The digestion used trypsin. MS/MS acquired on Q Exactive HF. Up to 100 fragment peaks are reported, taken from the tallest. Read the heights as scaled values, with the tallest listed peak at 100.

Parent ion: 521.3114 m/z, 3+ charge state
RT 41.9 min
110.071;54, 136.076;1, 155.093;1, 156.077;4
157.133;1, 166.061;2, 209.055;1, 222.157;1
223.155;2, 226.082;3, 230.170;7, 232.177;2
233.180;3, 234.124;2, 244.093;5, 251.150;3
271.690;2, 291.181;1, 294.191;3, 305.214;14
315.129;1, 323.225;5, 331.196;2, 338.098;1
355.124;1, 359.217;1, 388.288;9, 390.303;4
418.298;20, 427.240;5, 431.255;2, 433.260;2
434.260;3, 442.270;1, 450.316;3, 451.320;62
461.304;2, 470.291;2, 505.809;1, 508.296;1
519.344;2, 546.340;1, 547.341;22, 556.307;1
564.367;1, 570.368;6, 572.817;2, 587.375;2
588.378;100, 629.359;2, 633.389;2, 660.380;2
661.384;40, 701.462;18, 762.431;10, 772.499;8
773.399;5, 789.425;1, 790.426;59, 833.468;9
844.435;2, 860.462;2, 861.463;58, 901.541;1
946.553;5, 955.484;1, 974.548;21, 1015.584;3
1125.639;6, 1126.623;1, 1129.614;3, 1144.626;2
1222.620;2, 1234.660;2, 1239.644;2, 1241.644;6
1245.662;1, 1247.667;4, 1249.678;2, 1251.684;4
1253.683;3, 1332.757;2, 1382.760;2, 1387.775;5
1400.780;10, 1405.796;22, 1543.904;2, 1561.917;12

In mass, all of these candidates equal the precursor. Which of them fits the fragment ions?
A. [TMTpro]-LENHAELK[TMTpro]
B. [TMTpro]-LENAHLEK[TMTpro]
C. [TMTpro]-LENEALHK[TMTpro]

Chosen: C ([TMTpro]-LENEALHK[TMTpro]). Ion types: b and y; matched: 10 for A, 10 for B and 16 for C.

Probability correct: 0.99
Fragment annotation: {"H immonium": 110.071, "internal-LH-CO": 223.155, "internal-EN-H2O": 226.082, "internal-EN": 244.093, "internal-LH": 251.150, "whole tag": 305.214, "internal-NEA": 315.129, "a1": 390.303, "b1": 418.298, "y5-H2O++": 442.270, "y1": 451.320, "y6++": 508.296, "a2": 519.344, "b2": 547.341, "b7++": 556.307, "y2-H2O": 570.368, "y7++": 572.817, "y2": 588.378, "a3": 633.389, "b3": 661.384, "y3": 701.462, "a4": 762.431, "y4": 772.499, "b4-NH3": 773.399, "b4": 790.426, "a5": 833.468, "b5-NH3": 844.435, "b5": 861.463, "y5": 901.541, "a6": 946.553, "b6": 974.548, "y6": 1015.584, "y7-H2O": 1126.623, "y7": 1144.626, "precursor": 1561.917}